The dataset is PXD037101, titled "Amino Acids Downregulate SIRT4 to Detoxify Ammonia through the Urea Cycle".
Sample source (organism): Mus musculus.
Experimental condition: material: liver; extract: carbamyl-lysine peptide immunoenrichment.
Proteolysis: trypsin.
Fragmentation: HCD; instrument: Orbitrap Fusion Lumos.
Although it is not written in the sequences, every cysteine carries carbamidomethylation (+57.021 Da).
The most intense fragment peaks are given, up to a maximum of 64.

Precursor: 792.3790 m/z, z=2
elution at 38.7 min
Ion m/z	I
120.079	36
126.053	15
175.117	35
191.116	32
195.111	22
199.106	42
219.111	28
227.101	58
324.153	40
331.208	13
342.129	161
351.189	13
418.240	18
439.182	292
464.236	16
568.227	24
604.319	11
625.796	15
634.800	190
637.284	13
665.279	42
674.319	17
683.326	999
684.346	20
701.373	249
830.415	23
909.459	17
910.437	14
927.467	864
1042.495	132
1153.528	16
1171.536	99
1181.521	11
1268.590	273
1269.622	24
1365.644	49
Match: FAPPEDPEPWSGVR
P(correct): 99%
Modifications: none; Error: +1.2 ppm; Matched intensity: 98%; Backbone bonds with an ion: 11 of 13; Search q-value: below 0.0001; Species: Mus musculus; Precursor neutral mass: 1582.743 Da; Stretches of unproven order: F1-A2, G12-V13
Marked peaks: y12^2 = 683.33, y8 = 927.47, int(PPED) = 439.18, y11 = 1268.59, y6 = 701.37, y11^2 = 634.80, int(PED) = 342.13, y9 = 1042.50, y10 = 1171.54, int(PE) = 227.10, y12 = 1365.64, int(PPEDPE) = 665.28, int(PE-CO) = 199.11, int(PPE) = 324.15, imm(F) = 120.08, y1 = 175.12, a2 = 191.12, b2 = 219.11, int(PEDPE) = 568.23, y7 = 830.42, int(PP) = 195.11, y6-NH3 = 684.35, y4 = 418.24, y8-H2O = 909.46, y12-H2O^2 = 674.32, y8^2 = 464.24, y10-H2O = 1153.53, y11-H2O^2 = 625.80, y8-NH3 = 910.44, y3 = 331.21, y5 = 604.32